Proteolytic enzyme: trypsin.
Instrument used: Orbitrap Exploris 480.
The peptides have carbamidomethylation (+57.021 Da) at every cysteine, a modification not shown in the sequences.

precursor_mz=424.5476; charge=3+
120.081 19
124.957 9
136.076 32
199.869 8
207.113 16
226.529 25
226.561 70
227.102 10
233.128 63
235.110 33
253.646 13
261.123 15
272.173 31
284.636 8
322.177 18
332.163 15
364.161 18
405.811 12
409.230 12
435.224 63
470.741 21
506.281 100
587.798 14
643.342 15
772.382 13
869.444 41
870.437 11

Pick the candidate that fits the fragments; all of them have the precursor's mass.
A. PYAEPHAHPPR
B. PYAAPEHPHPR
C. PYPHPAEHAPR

Final answer: B, PYAAPEHPHPR. Counting the matched b and y ions gives 7 for A, 13 for B and 4 for C.

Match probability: 0.99
Peak assignments: [(272.173, "y2"), (409.230, "y3"), (506.281, "y4"), (253.646, "y4 2+"), (643.342, "y5"), (322.177, "y5 2+"), (772.382, "y6"), (869.444, "y7"), (435.224, "y7 2+"), (470.741, "y8 2+"), (587.798, "y10 2+"), (261.123, "b2"), (332.163, "b3"), (233.128, "a2"), (207.113, "int(YA-CO)"), (227.102, "int(PE)"), (235.110, "int(YA)"), (364.161, "int(PEH)"), (136.076, "imm(Y)")]